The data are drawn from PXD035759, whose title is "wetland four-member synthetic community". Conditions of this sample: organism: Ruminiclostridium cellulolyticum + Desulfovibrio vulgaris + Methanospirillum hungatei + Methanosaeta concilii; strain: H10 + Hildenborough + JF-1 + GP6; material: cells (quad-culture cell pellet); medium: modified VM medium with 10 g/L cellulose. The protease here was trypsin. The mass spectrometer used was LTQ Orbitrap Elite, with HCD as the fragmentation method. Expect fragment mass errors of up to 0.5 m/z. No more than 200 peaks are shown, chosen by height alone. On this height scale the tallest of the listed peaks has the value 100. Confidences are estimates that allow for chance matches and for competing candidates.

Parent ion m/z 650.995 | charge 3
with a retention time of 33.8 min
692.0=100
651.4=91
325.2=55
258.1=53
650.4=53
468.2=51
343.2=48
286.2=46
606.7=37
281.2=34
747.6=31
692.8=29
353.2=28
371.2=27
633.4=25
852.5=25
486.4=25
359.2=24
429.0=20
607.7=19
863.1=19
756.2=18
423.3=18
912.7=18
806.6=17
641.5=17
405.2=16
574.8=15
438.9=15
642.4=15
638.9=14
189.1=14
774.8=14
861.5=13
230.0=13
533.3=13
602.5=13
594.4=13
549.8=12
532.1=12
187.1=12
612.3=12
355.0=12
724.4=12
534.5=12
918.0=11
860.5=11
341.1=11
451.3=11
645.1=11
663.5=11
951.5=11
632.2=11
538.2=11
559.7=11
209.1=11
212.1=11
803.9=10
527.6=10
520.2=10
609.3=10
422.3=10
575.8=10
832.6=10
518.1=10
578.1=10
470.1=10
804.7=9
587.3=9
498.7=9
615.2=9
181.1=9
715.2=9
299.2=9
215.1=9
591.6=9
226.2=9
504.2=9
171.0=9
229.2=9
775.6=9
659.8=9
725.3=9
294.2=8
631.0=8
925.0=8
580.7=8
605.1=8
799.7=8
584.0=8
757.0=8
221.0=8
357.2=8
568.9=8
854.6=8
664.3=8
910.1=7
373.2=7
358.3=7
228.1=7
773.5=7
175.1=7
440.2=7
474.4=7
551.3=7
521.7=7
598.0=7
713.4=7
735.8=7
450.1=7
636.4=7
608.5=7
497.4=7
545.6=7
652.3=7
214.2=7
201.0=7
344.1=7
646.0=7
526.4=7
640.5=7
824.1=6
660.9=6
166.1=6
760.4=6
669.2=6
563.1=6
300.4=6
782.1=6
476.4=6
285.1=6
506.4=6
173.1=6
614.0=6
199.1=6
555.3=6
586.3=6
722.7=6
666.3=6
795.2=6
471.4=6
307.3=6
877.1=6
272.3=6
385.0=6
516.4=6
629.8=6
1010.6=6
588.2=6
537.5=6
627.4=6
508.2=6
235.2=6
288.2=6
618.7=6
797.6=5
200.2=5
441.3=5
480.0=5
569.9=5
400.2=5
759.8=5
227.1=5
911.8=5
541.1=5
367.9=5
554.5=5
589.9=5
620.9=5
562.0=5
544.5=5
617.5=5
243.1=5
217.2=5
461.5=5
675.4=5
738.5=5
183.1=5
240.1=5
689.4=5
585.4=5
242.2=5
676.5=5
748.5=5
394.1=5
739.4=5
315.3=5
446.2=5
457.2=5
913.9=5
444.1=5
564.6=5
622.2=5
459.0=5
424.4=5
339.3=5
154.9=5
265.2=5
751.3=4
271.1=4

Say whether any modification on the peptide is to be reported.
Yes, this peptide carries oxidation on M9.

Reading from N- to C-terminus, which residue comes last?
Arginine (R)

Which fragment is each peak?
175.1,y1 +R
359.2,y3 +SP
587.3,y5 +ID
724.4,y6 +H
852.5,y8 +GA
951.5,y9 +V
549.8,y10++ +M(+15.99)
606.7,y11++ +N
663.5,y12++ +I
692.0,y13++ +G
756.2,y14++ +Q
806.6,y15++ +T
863.1,y16++ +L
209.1,b2-H2O
609.3,b6-NH3
645.1,p-H2O+++

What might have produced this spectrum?
1. EPLTQGINM(+15.99)VGAHIDSPR (99%)

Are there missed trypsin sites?
The peptide contains none.